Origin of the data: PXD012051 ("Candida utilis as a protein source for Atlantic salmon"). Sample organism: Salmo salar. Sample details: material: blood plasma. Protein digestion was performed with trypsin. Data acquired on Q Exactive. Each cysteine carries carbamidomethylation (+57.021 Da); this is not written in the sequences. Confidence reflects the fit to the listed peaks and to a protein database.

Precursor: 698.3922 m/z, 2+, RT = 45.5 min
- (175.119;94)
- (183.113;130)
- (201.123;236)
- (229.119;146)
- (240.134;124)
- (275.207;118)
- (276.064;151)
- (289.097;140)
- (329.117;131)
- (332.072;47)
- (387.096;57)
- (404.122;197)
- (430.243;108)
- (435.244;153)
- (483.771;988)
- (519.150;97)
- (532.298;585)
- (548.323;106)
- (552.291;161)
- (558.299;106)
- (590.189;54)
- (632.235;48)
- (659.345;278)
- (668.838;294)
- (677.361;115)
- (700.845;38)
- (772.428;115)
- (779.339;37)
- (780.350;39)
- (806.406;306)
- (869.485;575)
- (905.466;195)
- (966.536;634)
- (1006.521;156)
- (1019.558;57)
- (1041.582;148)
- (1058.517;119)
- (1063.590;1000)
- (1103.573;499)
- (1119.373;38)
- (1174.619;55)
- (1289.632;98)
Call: GFKPPPITGQTPR
Est. probability: 99%
Runners-up: nothing close
PTMs: none
Chemical formula: C64H102N18O17
Intensity explained: 53%
Bonds covered: 7 of 12
Taxon: Salmo salar
Order not fixed by the main ion series: G1-K3, G9-P12
Matched peaks: {"y10": 1063.590, "y9(2+)": 483.771, "y9": 966.536, "y10(2+)": 532.298, "y8": 869.485, "y6": 659.345, "y8(2+)": 435.244, "y7": 772.428, "b4": 430.243, "y5": 558.299, "y1": 175.119}